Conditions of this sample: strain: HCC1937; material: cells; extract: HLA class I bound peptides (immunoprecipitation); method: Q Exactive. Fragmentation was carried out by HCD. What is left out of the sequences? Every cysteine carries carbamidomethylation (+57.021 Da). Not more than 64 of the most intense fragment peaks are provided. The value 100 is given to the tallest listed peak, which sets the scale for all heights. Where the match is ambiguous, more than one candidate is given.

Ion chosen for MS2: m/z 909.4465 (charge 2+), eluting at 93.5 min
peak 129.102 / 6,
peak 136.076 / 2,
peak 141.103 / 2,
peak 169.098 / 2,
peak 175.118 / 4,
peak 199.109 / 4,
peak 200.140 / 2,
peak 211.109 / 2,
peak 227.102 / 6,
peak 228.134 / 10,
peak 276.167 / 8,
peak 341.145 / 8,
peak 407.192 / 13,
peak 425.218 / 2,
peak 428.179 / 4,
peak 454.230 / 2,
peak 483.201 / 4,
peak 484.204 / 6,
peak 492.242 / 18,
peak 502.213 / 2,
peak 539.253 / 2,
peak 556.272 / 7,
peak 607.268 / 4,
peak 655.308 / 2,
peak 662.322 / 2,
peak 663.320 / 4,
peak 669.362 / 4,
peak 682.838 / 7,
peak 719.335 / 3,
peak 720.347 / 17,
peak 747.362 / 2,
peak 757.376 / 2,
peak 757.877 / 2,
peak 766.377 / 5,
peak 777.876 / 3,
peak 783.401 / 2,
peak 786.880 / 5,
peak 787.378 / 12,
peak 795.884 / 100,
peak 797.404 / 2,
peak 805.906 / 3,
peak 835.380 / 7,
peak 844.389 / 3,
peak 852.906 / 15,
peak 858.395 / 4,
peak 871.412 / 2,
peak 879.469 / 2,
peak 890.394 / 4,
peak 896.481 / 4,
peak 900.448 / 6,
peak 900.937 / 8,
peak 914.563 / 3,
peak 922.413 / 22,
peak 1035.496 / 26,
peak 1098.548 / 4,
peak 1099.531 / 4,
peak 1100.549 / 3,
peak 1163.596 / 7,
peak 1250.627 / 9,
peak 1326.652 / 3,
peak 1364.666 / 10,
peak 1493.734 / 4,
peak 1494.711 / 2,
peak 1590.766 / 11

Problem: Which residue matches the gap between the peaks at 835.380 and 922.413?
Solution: The two peaks differ by 87.033; this matches serine (S), residue mass 87.032.

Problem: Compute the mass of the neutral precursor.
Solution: Multiplying (m/z − 1.00728) by 2 gives a neutral mass of 1816.878 Da.

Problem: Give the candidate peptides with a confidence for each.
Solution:
- INPENSKLSDLDSETR - 99%

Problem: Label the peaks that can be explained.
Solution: 175.12 = y1+ | 276.17 = y2+ | 492.24 = y4+ | 607.27 = y5+ | 720.35 = y6+ | 835.38 = y7+ | 922.41 = y8+ | 1035.50 = y9+ | 1163.60 = y10+ | 1250.63 = y11+ | 1364.67 = y12+ | 682.84 = y12++ | 747.36 = y13++ | 1590.77 = y14+ | 795.88 = y14++ | 852.91 = y15++ | 228.13 = b2+ | 454.23 = b4+ | 655.31 = b6+ | 783.40 = b7+ | 896.48 = b8+ | 1098.55 = b10+ | 1326.65 = b12+ | 786.88 = y14-H2O++ | 787.38 = y14-NH3++ | 844.39 = y15-NH3++ | 211.11 = b2-NH3+ | 766.38 = b7-NH3+ | 879.47 = b8-NH3+ | 200.14 = a2+ | 900.45 = precursor-H2O++ | 900.94 = precursor-NH3++ | 199.11 = PE-CO internal | 227.10 = PE internal | 341.15 = NPE internal | 428.18 = PENS internal | 556.27 = PENSK internal

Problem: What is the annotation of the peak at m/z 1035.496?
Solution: For m/z 1035.496, the assignment is y9+: the last 9 residues (LSDLDSETR), charge 1+.